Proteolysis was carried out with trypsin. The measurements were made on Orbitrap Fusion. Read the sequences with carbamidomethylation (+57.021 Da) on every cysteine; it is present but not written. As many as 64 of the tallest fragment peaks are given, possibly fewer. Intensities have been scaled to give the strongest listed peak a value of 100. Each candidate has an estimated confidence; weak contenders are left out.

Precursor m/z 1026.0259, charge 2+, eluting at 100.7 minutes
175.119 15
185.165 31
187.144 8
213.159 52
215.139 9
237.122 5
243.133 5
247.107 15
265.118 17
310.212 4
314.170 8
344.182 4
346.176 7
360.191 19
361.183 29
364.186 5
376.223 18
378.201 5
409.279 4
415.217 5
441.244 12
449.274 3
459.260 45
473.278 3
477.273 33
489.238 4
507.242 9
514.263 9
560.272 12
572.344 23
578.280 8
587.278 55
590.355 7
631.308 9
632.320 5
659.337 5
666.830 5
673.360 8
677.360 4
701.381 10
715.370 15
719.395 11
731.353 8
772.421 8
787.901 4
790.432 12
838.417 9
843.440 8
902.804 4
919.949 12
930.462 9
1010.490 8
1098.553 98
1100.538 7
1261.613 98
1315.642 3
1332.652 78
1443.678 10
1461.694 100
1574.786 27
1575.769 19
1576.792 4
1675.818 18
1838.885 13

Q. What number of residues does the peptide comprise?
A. The peptide is 18 residues long.

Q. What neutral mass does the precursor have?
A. Neutral mass: 2050.037 Da; formula: (m/z − 1.00728) × 2.

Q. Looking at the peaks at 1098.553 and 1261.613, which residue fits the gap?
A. The distance between the peaks is 163.060, which fits the residue mass of tyrosine (Y), 163.063.

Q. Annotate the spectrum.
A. y1+ 175.12, a2+ 185.17, int(TI-CO) 187.14, b2+ 213.16, int(TI) 215.14, int(YT-CO) 237.12, int(IE) 243.13, int(YT-H2O) 247.11, int(YT) 265.12, int(IEA) 314.17, int(TIE) 344.18, int(VYT-H2O) 346.18, int(YTI-H2O) 360.19, y3+ 361.18, int(VYT) 364.19, b3+ 376.22, int(YTI) 378.20, int(TIEA) 415.22, int(PSQK) 441.24, a4+ 449.27, b4-H2O+ 459.26, b4+ 477.27, int(YTIE) 507.24, y9++ 514.26, b5-H2O+ 572.34, y5+ 587.28, b5+ 590.36, y11++ 631.31, y12++ 666.83, b6-H2O+ 701.38, y6+ 715.37, b6+ 719.40, y13++ 731.35, b7-H2O+ 772.42, y14++ 787.90, b7+ 790.43, y15++ 838.42, y7+ 843.44, y16++ 919.95, y8+ 930.46, y9-NH3+ 1010.49, y10+ 1098.55, y11+ 1261.61, y12-NH3+ 1315.64, y12+ 1332.65, y13-H2O+ 1443.68, y13+ 1461.69, y14+ 1574.79, y15+ 1675.82, y16+ 1838.89

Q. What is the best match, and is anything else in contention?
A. LVYTIEAYAPSQKPEGER
Conf.: high, 99%